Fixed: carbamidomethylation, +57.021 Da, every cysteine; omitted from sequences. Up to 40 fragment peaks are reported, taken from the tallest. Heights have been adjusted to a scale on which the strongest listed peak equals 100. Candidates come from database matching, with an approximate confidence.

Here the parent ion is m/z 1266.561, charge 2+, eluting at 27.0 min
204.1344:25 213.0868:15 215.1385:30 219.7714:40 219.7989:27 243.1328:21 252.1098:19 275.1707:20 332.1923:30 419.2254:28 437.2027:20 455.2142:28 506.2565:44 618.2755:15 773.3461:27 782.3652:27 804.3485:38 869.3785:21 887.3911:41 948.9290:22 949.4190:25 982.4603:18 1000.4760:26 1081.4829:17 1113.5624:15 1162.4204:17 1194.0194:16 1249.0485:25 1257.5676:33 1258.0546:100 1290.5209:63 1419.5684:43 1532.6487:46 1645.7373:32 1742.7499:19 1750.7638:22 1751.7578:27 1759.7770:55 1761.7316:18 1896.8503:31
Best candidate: EIETYHNLLEGGQEDFESSGAGK plus a sodium ion in place of a proton (+21.982 Da), site not determined
Conf.: good, 90%
Also possible: n/a
From protein: Keratin, type I cytoskeletal 9 (KRT9, P35527)
Species: Homo sapiens
Peak assignments:
  204.1344 y2
  275.1707 y3
  332.1923 y4
  419.2254 y5
  506.2565 y6
  782.3652 y8
  1290.5209 y13
  1419.5684 y14
  1532.6487 y15
  1645.7373 y16
  1759.7770 y17
  1896.8503 y18
  948.9290 y18++
  243.1328 b2
  773.3461 b6
  887.3911 b7
  1000.4760 b8
  1113.5624 b9
  1750.7638 b15
  949.4190 b16++
  1742.7499 y17-NH3
  455.2142 b4-H2O
  618.2755 b5-H2O
  869.3785 b7-H2O
  982.4603 b8-H2O
  215.1385 a2
  1257.5676 p-H2O++
  1258.0546 p-NH3++
  252.1098 int(HN)
  1751.7578 b15 13C

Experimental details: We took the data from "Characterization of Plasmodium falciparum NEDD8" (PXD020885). In terms of species, the sample is from Saccharomyces cerevisiae. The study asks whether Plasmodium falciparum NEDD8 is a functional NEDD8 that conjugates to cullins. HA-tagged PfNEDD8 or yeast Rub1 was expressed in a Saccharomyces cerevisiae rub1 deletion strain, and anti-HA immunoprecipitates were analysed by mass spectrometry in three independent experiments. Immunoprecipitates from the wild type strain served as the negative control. Sample conditions: strain: BY4741; material: anti-HA immunoprecipitate of cell lysate; genotype: rub1 deletion expressing HA-tagged yeast Rub1; treatment: anti-HA immunoprecipitation; medium: YPD; extract: in-gel tryptic digest. The proteins underwent trypsin digestion. Measured on Q Exactive HF (HCD).